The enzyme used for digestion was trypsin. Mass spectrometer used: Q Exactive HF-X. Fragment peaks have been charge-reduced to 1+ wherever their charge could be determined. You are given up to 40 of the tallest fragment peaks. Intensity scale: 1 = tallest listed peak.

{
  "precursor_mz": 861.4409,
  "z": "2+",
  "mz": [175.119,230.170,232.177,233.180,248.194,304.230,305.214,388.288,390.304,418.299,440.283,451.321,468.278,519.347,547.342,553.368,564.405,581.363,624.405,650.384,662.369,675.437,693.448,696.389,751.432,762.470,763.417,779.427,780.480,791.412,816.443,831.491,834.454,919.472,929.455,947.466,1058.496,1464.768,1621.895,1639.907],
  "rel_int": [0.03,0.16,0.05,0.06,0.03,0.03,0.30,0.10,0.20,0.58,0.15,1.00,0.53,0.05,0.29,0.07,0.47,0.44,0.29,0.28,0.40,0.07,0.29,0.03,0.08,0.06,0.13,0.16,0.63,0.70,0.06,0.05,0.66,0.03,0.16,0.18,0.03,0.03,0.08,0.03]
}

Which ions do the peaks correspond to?
305.214 [intact tag] | 390.304 [a1] | 418.299 [b1] | 451.321 [y1] | 519.347 [a2] | 547.342 [b2] | 564.405 [y2] | 662.369 [b3] | 675.437 [y3-H2O] | 693.448 [y3] | 762.470 [y4-H2O] | 763.417 [a4] | 780.480 [y4] | 791.412 [b4]

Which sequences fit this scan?
[TMTpro]-LEDEC[Trioxidation]SELK[TMTpro]
P(correct): 90%

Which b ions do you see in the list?
b1, b2, b3 and b4.